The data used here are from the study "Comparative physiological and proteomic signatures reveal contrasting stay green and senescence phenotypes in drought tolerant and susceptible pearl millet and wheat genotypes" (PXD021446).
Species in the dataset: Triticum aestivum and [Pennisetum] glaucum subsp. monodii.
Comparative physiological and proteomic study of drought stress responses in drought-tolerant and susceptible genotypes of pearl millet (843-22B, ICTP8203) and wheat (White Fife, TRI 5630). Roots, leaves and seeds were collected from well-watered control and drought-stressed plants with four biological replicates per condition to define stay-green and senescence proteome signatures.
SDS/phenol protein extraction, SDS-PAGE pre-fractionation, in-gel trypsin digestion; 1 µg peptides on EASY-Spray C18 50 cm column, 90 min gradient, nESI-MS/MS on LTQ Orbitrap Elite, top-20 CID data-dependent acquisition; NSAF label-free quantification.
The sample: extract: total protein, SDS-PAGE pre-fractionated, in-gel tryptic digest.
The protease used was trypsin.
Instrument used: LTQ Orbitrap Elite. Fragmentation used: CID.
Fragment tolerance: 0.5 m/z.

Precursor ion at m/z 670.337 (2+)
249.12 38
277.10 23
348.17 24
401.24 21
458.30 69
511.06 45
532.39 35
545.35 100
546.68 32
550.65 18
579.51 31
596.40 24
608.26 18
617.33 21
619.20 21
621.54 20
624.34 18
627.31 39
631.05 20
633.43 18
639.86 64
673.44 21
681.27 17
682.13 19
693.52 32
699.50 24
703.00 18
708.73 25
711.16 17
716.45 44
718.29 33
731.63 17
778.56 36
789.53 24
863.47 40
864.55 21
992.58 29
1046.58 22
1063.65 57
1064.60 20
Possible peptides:
1. YLAEFK[+43.0058]SGPER, 90%
Molecular formula: C60H90N16O19
Calculated monoisotopic mass: 1338.6568 Da
Intensity explained: 50%
Ions assigned: [(545.35, "y5"), (458.30, "y4"), (1063.65, "y9"), (716.45, "y6"), (863.47, "y7"), (249.12, "a2"), (532.39, "y9^2"), (992.58, "y8"), (348.17, "b3"), (699.50, "y6-NH3"), (596.40, "a5"), (277.10, "b2"), (1046.58, "y9-NH3"), (401.24, "y3"), (864.55, "y7 isotope"), (1064.60, "y9 isotope"), (624.34, "b5")]